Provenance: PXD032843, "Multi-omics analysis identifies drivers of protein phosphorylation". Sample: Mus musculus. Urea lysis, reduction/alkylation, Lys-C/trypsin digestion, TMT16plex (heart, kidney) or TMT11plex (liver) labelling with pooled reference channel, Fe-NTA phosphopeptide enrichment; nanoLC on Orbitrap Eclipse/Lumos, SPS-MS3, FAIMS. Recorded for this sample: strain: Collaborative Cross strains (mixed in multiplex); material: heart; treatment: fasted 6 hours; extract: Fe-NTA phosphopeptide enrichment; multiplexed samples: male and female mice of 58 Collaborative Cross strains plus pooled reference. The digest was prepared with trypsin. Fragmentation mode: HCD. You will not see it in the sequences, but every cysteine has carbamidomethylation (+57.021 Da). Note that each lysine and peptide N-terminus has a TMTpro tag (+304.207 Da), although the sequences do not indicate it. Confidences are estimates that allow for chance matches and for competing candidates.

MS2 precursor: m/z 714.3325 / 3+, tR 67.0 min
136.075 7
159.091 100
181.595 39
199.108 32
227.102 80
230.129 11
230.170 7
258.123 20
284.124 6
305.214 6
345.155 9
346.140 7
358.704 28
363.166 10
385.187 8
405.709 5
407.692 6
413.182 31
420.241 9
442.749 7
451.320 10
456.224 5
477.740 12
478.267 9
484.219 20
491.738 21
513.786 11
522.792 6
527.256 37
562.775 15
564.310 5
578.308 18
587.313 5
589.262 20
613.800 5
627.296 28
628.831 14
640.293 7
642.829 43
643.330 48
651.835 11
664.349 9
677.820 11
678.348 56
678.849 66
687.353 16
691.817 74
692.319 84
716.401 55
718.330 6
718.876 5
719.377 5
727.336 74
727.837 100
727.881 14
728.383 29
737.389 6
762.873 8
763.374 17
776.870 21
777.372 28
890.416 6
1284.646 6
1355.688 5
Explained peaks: immonium W at 159.09 | b11++ 13C at 727.84 | b10++ 13C at 692.32 | PE internal at 227.10 | b10++ at 691.82 | b11++ at 727.34 | b11-H3PO4++ 13C at 678.85 | b11-H3PO4++ at 678.35 | b4-H3PO4 at 716.40 | b10-H3PO4++ 13C at 643.33 | b10-H3PO4++ at 642.83 | b7++ at 527.26 | PE-CO internal at 199.11 | PEW internal at 413.18 | b4-H3PO4++ at 358.70 | b12++ 13C at 777.37 | b9++ at 627.30 | b12++ at 776.87 | b6++ at 491.74 | WA internal at 258.12 | y5 at 589.26 | PEWA internal at 484.22 | b9-H3PO4++ at 578.31 | b8++ at 562.78 | b12-H3PO4++ at 727.88 | b8-H3PO4++ at 513.79 | WA-CO internal at 230.13 | y3 at 363.17 | y3-H2O at 345.16 | b1 at 420.24 | b7-H3PO4++ at 478.27 | b6-H3PO4++ at 442.75 | whole tag at 305.21 | b10-H3PO4 at 1284.65 | b11-H2O++ at 718.33 | b4++ at 407.69 | b5++ at 456.22 | b11-H3PO4 at 1355.69
Proposed peptide: DRAS(+79.97)PAAAEEAVPEWAS (almost certain, 99%)
Precursor mass error: -2.0 ppm | Matched intensity: 82% | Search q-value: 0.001 | From protein: Synaptopodin (Synpo, Q8CC35) | Residues: 669-685 | Measured neutral mass: 2139.976 Da